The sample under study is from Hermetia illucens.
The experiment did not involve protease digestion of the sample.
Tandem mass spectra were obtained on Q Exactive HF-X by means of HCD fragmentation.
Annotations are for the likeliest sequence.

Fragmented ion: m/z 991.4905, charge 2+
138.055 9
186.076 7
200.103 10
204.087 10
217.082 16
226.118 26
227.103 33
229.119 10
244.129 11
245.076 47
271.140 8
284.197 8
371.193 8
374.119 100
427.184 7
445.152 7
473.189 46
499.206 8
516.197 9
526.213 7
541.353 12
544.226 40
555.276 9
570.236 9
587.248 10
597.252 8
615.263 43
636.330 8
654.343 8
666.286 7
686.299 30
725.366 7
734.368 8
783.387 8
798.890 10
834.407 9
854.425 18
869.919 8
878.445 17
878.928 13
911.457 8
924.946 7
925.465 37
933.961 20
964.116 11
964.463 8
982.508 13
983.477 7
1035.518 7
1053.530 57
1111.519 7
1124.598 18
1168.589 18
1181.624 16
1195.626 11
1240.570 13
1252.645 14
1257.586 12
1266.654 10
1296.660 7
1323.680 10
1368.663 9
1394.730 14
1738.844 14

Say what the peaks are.
200.103 AQ internal; 217.082 a2; 226.118 y2-H2O; 227.103 y2-NH3; 229.119 EV internal; 244.129 y2; 245.076 b2; 271.140 AAQ internal; 371.193 EVAA internal; 374.119 b3; 427.184 PAEE internal; 473.189 b4; 526.213 b5-H2O; 544.226 b5; 555.276 PAEEK internal; 597.252 b6-H2O; 615.263 b6; 654.343 PAEEKV internal; 686.299 b7; 725.366 b14-H2O++; 734.368 b14++; 798.890 b15++; 834.407 b16++; 854.425 y8-NH3; 869.919 b17++; 911.457 b9; 924.946 b18-H2O++; 925.465 y18-NH3++; 933.961 b18++; 964.463 b10-H2O; 983.477 y9-NH3; 1053.530 y10-H2O; 1111.519 b11; 1168.589 y11; 1240.570 b12; 1368.663 b13; 1738.844 b17

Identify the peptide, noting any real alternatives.
DEEVAAAKPAEEKVEAAQP (secure, 99%)